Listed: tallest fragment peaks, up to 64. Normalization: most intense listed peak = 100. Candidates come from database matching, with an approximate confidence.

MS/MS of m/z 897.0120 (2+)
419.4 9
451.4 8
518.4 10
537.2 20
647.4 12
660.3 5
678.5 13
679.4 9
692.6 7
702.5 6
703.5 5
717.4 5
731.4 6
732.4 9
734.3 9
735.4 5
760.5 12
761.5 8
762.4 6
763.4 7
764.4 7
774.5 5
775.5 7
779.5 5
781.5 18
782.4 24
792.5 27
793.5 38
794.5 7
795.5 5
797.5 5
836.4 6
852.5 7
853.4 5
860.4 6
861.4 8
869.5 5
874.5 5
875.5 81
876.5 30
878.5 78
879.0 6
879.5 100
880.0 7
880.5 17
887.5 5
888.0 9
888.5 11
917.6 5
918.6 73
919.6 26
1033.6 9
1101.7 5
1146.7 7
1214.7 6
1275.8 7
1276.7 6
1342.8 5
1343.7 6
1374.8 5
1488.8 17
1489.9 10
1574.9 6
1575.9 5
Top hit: [+304.2054]-NVEIDPEIQK[+304.2054] (probable)
Mass error: -5.4 ppm; Explained intensity: 36%; Neutral mass: 1792.009 Da
Fragment annotation: {"419.4": "b1", "451.4": "y1", "518.4": "b2", "647.4": "b3", "692.6": "y3", "760.5": "b4", "875.5": "b5", "876.5": "b5 isotope", "888.0": "precursor-H2O++", "918.6": "y5", "919.6": "y5 isotope", "1033.6": "y6", "1101.7": "b7", "1146.7": "y7", "1214.7": "b8", "1275.8": "y8", "1276.7": "y8 isotope", "1342.8": "b9", "1374.8": "y9"}

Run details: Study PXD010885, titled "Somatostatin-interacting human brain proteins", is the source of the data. Source species: Homo sapiens. The sample: material: brain frontal lobe extract; clinical group: non-dementia postmortem; extract: streptavidin affinity capture eluate with biotinylated somatostatin peptide baits; mixed baits: SST28, SST14, SST14Δ7–10 control. Protein cleavage by trypsin. Measured on Orbitrap Fusion ETD (CID). Low-resolution MS/MS; allow 0.5 m/z on fragment masses.